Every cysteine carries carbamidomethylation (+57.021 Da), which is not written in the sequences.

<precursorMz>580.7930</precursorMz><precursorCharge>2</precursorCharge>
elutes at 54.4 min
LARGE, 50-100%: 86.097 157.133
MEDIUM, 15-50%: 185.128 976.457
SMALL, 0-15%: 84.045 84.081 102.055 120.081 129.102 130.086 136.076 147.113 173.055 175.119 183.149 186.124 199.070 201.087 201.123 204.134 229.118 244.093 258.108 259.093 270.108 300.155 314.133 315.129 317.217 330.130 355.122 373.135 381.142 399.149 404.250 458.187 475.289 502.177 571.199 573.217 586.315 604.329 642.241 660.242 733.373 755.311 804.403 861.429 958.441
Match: AIDGAEEASLGK 0.50 or AIDGAEEASIGK 0.50
These differ only by I and L, which have the same mass.
Observed mass: 1159.571 Da
Labelled peaks (first sequence): E-H2O immonium (84.045), K-NH3 immonium (84.081), L/I immonium (86.097), E immonium (102.055), y1-H2O (129.102), y1-NH3 (130.086), y1 (147.113), a2 (157.133), DG internal (173.055), b2 (185.128), y2-H2O (186.124), AE internal (201.087), SL internal (201.123), y2 (204.134), ID internal (229.118), DGA internal (244.093), GAE internal (258.108), EE internal (259.093), b3 (300.155), y3 (317.217), AEE internal (330.130), DGAE internal (373.135), y4 (404.250), y5 (475.289), y6-H2O (586.315), y6 (604.329), y7 (733.373), y8 (804.403), y9 (861.429), y10-H2O (958.441), y10 (976.457)

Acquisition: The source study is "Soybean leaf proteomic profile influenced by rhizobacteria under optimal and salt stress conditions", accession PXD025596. The biological material was derived from Glycine max. Conditions of this sample: material: leaf; setting: growth chamber, vermiculite; time: 28 days after planting. The protease used was trypsin. Measured on Q Exactive HF.